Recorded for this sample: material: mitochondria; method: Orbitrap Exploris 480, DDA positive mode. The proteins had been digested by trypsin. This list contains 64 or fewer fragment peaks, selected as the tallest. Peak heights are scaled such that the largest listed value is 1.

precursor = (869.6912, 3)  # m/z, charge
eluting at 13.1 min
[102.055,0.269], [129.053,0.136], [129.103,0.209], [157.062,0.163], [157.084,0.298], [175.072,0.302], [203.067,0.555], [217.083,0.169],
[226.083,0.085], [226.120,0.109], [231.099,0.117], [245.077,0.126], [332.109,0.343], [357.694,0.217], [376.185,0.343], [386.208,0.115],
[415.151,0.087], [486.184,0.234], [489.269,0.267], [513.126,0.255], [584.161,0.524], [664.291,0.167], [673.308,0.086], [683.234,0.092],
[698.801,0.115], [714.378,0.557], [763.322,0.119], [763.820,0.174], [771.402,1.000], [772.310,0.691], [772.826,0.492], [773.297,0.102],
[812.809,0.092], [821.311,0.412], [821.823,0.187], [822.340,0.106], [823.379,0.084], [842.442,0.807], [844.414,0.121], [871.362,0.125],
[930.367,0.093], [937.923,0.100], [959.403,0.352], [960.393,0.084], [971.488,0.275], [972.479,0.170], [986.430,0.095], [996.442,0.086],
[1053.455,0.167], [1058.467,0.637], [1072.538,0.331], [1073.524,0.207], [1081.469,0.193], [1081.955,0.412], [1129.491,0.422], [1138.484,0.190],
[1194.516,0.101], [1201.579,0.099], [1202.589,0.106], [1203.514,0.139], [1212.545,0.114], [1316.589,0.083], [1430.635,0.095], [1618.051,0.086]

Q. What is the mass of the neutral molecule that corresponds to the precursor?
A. Taking the proton mass 1.00728 off the m/z and then multiplying by 3 gives 2606.052 Da.

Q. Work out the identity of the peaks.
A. {"771.402": "y(8)", "842.442": "y(9)", "714.378": "y(7)", "203.067": "b(2)", "1129.491": "y(22)-H2O 2+", "376.185": "y(4)", "332.109": "b(3)", "1072.538": "y(11)", "175.072": "a(2)", "971.488": "y(10)", "102.055": "immonium E", "489.269": "y(5)", "357.694": "y(7) 2+", "129.103": "y(1)-H2O", "1081.469": "y(21) 2+", "1138.484": "y(22) 2+", "217.083": "int. DE-CO", "245.077": "int. DE", "231.099": "int. ET", "386.208": "y(8) 2+", "226.120": "int. PQ", "1202.589": "y(12) M+1", "937.923": "y(18) 2+", "1201.579": "y(12)", "1430.635": "y(14)", "986.430": "y(19)-H2O 2+", "823.379": "y(16) 2+", "1316.589": "y(13)"}

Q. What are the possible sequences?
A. SDENGDDNDSKNDETEAGPQLGGDK [high]

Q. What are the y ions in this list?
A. y4, y5, y7, y8, y9, y10, y11, y12, y13, y14, y16, y18, y21 and y22.

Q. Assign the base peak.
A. Assignment for m/z 771.402: y(8), i.e. the last 8 residues (GPQLGGDK), charge 1+.

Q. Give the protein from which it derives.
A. Mitochondrial intermembrane space import and assembly protein 40 (MIA40, P36046), residues 105 to 129.